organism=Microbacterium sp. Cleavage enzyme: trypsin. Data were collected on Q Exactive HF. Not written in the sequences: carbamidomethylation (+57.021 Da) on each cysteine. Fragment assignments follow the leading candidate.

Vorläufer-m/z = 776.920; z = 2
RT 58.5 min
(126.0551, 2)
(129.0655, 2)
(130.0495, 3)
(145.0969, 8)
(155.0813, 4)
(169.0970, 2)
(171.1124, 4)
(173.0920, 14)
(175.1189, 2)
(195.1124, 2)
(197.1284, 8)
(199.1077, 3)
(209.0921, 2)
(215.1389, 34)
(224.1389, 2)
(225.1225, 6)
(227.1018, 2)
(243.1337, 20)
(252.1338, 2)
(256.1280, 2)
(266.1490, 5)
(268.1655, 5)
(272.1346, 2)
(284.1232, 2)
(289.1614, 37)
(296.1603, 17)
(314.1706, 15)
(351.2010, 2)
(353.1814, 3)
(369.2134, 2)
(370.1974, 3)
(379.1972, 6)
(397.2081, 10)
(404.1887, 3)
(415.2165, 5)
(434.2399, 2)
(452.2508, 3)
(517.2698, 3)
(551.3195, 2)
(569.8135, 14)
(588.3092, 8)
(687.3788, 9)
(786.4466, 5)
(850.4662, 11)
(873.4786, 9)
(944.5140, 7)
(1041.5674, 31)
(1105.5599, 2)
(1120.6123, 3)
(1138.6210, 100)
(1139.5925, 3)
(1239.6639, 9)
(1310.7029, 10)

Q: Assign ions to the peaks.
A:
y1 175.12
y2 289.16
y3 404.19
y4 517.27
y5 588.31
y6 687.38
y7 786.45
y8 873.48
y9 944.51
y10 1041.57
y11 1138.62
y11++ 569.81
y12 1239.66
y13 1310.70
b2 243.13
b3 314.17
b4 415.22
y2-NH3 272.13
y11-H2O 1120.61
b2-H2O 225.12
b3-H2O 296.16
b4-H2O 397.21
a2 215.14
int. AT-CO 145.10
int. AT-H2O 155.08
int. PA 169.10
int. VA 171.11
int. AT 173.09
int. PP 195.11
int. TP 199.11
int. PAS 256.13
int. PPA 266.15
int. PPAS 353.18
int. PPASV 452.25
int. PPASVV 551.32

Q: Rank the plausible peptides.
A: EIATPPASVVALDNR - 0.99

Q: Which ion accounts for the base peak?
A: For m/z 1138.6210, the assignment is y11: the last 11 residues (PPASVVALDNR), charge 1+.